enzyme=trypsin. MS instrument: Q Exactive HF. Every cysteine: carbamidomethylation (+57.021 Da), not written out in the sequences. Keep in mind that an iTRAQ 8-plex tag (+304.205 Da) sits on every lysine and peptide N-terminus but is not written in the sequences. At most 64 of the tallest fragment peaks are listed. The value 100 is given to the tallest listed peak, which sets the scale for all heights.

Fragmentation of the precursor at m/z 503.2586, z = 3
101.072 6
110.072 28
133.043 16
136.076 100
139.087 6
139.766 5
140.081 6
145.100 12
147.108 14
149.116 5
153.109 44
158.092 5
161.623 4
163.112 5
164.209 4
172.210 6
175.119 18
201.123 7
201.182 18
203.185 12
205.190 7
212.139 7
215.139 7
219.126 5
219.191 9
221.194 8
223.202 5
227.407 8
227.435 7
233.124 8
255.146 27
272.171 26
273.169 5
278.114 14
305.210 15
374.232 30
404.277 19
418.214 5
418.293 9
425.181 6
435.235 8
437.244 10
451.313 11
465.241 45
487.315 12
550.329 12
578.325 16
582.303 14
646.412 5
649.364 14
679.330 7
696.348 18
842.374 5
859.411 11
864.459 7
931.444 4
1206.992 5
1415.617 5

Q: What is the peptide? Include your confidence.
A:
* CLAYNFYPR: very strong

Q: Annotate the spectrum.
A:
133.043,Imm-C(cam)
136.076,Imm-Y
158.092,y1-17
175.119,y1
255.146,y2-17
272.171,y2
278.114,int. YN
305.210,cleaved tag
418.214,y3-17
425.181,int. YNF
435.235,y3
437.244,a1
465.241,b1
550.329,a2
578.325,b2
582.303,y4
649.364,b3
679.330,y5-17
696.348,y5
842.374,y6-17
859.411,y6

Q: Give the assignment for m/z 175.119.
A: It is y1 at m/z 175.119: the last residue (R), charge 1+.